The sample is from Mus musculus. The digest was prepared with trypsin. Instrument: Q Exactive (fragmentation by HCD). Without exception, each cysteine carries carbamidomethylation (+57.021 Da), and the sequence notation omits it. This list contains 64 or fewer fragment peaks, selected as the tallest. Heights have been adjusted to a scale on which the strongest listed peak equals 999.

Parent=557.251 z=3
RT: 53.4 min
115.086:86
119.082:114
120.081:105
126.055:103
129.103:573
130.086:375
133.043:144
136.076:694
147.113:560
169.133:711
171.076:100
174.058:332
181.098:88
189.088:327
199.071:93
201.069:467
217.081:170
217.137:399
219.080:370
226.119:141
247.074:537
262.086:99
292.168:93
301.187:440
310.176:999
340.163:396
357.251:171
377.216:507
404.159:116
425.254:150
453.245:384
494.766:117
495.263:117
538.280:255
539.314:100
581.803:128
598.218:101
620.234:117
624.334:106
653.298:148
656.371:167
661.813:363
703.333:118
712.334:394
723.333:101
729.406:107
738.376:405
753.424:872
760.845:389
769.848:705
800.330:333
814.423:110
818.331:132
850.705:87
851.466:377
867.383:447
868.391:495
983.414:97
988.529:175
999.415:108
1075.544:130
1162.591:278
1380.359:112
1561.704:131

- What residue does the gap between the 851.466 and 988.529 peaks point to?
  Observed 137.063, residue mass 137.059, matched to histidine (H).

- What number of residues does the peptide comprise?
  It contains 14 residues.

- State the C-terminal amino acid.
  Lysine [K].

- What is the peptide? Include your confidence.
  1. MDTCSSHLNNSIYK | 0.99

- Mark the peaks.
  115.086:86 ?
119.082:114 ?
120.081:105 ?
126.055:103 ?
129.103:573 y1-H2O
130.086:375 y1-NH3
133.043:144 immonium C(cam)
136.076:694 immonium Y
147.113:560 y1
169.133:711 ?
171.076:100 ?
174.058:332 ?
181.098:88 ?
189.088:327 int. DT-CO
199.071:93 int. DT-H2O
201.069:467 ?
217.081:170 int. DT
217.137:399 ?
219.080:370 a2
226.119:141 ?
247.074:537 b2
262.086:99 int. TC
292.168:93 y2-H2O
301.187:440 ?
310.176:999 y2
340.163:396 ?
357.251:171 ?
377.216:507 ?
404.159:116 ?
425.254:150 ?
453.245:384 ?
494.766:117 y8(2+)
495.263:117 y8(2+) M+1
538.280:255 y9(2+)
539.314:100 ?
581.803:128 y10(2+)
598.218:101 ?
620.234:117 ?
624.334:106 y5
653.298:148 y11-NH3(2+)
656.371:167 ?
661.813:363 y11(2+)
703.333:118 y12-H2O(2+)
712.334:394 y12(2+)
723.333:101 ?
729.406:107 ?
738.376:405 y6
753.424:872 ?
760.845:389 y13-H2O(2+)
769.848:705 y13(2+)
800.330:333 ?
814.423:110 ?
818.331:132 ?
850.705:87 ?
851.466:377 y7
867.383:447 ?
868.391:495 ?
983.414:97 ?
988.529:175 y8
999.415:108 ?
1075.544:130 y9
1162.591:278 y10
1380.359:112 ?
1561.704:131 ?

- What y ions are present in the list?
  y1, y2, y5, y6, y7, y8, y9, y10, y11, y12 and y13.

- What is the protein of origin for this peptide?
  Proteinase-activated receptor 1 (F2r, P30558), residues 413 to 426.

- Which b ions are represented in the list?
  b2.